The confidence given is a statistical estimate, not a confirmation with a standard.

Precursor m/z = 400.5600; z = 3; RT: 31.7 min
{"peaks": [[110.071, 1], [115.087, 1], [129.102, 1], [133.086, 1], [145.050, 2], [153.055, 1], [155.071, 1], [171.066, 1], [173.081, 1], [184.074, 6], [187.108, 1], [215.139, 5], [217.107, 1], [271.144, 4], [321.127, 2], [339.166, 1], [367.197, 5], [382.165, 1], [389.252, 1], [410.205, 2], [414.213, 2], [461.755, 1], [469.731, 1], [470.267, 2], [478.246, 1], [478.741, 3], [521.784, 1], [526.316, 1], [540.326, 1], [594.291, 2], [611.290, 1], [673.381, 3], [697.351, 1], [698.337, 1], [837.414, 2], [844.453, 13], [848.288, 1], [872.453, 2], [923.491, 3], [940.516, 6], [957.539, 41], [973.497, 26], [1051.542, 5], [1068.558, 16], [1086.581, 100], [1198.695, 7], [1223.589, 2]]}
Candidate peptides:
1. IEQRFHRTI, fairly high
Elemental formula: C53H86N18O14 | Calculated mass: 1198.6571 Da | Explained intensity: 58% | Backbone bonds with an ion: 5 of 8
Ion assignments: [(110.071, "imm H"), (215.139, "a(2)+"), (389.252, "y(3)+"), (414.213, "internal EQR"), (470.267, "y(7)-H2O++"), (526.316, "y(4)+"), (673.381, "y(5)+"), (940.516, "y(7)-NH3+"), (957.539, "y(7)+"), (1051.542, "b(8)-NH3+"), (1086.581, "y(8)+")]

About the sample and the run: The sample derives from Homo sapiens. Conditions of this sample: material: primary tumor tissue (large intestine); clinical group: mucinous adenocarcinoma; extract: HLA class I peptides (W6/32 immunoprecipitation). Undigested sample; no protease applied. Spectrometer: Orbitrap Ascend.